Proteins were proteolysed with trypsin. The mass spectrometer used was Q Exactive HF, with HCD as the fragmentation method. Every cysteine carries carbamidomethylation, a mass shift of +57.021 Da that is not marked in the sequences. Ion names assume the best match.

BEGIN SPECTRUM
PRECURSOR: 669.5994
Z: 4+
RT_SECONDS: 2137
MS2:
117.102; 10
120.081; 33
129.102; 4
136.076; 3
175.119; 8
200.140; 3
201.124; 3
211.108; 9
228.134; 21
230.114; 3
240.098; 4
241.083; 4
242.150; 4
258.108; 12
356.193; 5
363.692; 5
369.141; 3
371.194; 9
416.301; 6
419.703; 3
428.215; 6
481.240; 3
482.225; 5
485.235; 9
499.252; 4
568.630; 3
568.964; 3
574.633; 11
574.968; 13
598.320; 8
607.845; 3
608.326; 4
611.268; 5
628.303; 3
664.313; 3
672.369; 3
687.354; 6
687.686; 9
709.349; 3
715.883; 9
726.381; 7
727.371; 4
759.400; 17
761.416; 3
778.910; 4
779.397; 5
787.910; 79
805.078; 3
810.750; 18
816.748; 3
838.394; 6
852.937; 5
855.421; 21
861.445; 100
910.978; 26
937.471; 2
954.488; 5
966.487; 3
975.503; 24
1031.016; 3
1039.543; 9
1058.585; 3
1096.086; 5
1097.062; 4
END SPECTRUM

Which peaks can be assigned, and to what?
y1 at 175.12, y3 at 416.30, y6 at 761.42, y9 at 1058.59, y10²⁺ at 607.85, y11²⁺ at 672.37, y12²⁺ at 715.88, y13²⁺ at 759.40, y14²⁺ at 787.91, y15²⁺ at 861.45, y15³⁺ at 574.63, y16²⁺ at 910.98, y17²⁺ at 975.50, y21³⁺ at 816.75, b2 at 228.13, b3 at 356.19, b4 at 485.24, b5 at 598.32, b6 at 726.38, b7 at 855.42, b8 at 954.49, y14-H2O²⁺ at 778.91, y14-NH3²⁺ at 779.40, y15-NH3²⁺ at 852.94, y17-H2O²⁺ at 966.49, y18-NH3²⁺ at 1031.02, b2-NH3 at 211.11, b6-NH3 at 709.35, b7-NH3 at 838.39, b8-NH3 at 937.47, a2 at 200.14, int(VT) at 201.12, int(QE-CO) at 230.11, int(QE-H2O) at 240.10, int(LQ) at 242.15, int(QE) at 258.11, int(QEL) at 371.19, int(QQEL) at 499.25, imm. F at 120.08, y15³⁺+i at 574.97

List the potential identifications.
  VQQELQEVFGSSERPVTTEDLKR: 99%

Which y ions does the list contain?
y1, y3, y6, y9, y10, y11, y12, y13, y14, y15, y16, y17 and y21.

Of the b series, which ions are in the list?
b2, b3, b4, b5, b6, b7 and b8.